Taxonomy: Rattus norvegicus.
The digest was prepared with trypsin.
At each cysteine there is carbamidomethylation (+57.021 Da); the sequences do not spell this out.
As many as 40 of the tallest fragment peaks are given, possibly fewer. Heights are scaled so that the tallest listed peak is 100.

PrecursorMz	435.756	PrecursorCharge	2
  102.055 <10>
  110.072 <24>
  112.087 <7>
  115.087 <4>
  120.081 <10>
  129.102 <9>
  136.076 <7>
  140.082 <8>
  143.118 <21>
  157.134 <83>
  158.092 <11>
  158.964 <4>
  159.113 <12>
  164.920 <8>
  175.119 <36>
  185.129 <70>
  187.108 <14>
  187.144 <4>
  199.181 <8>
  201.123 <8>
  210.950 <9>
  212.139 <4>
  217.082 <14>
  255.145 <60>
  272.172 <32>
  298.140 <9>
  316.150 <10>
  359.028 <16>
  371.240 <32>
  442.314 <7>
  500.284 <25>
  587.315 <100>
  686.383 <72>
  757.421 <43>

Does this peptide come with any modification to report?
Yes (deamidation on Q5).

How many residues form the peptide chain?
8 residues long.

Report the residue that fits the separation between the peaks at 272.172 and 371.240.
The gap is 99.068, which matches valine (V), residue mass 99.068.

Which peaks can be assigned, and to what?
175.119 y1, 272.172 y2, 371.240 y3, 500.284 y4, 587.315 y5, 686.383 y6, 757.421 y7, 185.129 b2, 158.092 y1-NH3, 255.145 y2-NH3, 157.134 a2, 159.113 int(VS-CO), 187.108 int(VS), 217.082 int(SQ(+0.98)), 298.140 int(VSQ(+0.98)-H2O), 316.150 int(VSQ(+0.98)), 112.087 immonium R-NH3

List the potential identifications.
* LAVSQ(+0.98)VPR (very strong)

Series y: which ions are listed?
y1, y2, y3, y4, y5, y6 and y7.

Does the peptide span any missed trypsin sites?
Count: 0.

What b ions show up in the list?
b2.